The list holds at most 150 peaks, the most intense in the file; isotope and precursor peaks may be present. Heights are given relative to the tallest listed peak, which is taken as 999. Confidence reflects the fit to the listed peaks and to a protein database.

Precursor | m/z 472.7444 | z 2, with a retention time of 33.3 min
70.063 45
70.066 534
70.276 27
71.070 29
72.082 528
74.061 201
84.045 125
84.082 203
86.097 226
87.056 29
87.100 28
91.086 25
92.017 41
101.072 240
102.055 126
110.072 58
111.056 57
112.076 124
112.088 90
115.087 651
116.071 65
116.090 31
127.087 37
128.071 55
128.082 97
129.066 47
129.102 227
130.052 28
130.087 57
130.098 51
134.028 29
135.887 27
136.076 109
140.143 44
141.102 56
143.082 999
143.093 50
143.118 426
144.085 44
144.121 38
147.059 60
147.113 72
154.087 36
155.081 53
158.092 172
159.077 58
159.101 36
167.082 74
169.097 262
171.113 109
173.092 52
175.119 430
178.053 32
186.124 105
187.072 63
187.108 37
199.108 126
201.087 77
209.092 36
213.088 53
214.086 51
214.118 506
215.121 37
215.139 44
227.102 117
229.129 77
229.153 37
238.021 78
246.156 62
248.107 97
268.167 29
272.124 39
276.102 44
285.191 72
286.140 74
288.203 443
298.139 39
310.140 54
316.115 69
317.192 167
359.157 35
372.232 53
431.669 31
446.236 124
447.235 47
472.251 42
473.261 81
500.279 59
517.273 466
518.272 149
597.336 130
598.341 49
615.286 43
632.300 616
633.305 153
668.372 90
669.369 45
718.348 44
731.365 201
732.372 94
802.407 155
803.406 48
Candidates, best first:
  AAAVDAEAAR, 0.99
Modified residues: none
Chemical formula: C38H65N13O15
Monoisotopic mass: 943.4723 Da
Matched intensity: 57%
Backbone bonds with an ion: 8 of 9
Source protein: Glutamyl-tRNA reductase (hemA, A0QR17)
Measured neutral mass: 943.474 Da
Peak labels: 72.082 (imm(V)); 84.045 (imm(E-18)); 102.055 (imm(E)); 112.088 (imm(R-17)); 115.087 (a(2)); 116.090 (a(2) iso1); 143.082 (b(2)); 143.118 (internal AV-28); 144.085 (b(2) iso1); 144.121 (internal AV-28 iso1); 158.092 (y(1)-17); 159.077 (internal DA-28); 171.113 (internal AV); 173.092 (internal AE-28); 175.119 (y(1)); 186.124 (a(3)); 187.072 (internal DA); 201.087 (internal AE); 214.118 (b(3)); 215.121 (b(3) iso1); 229.129 (y(2)-17); 246.156 (y(2)); 272.124 (internal AEA); 286.140 (internal AVD); 316.115 (internal DAE); 317.192 (y(3)); 446.236 (y(4)); 447.235 (y(4) iso1); 517.273 (y(5)); 518.272 (y(5) iso1); 632.300 (y(6)); 633.305 (y(6) iso1); 731.365 (y(7)); 732.372 (y(7) iso1); 802.407 (y(8)); 803.406 (y(8) iso1)

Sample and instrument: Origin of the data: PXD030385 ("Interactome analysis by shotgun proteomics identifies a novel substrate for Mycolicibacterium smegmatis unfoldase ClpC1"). Organism(s): Mycolicibacterium smegmatis MC2 155. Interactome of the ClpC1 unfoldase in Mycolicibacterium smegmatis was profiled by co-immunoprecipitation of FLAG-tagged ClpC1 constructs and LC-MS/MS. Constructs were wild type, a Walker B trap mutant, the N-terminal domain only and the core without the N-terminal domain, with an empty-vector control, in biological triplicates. Sample conditions: strain: MC2155; treatment: anti-FLAG co-immunoprecipitation. The proteins were cleaved with trypsin. The mass spectrometer used for acquisition was Q Exactive.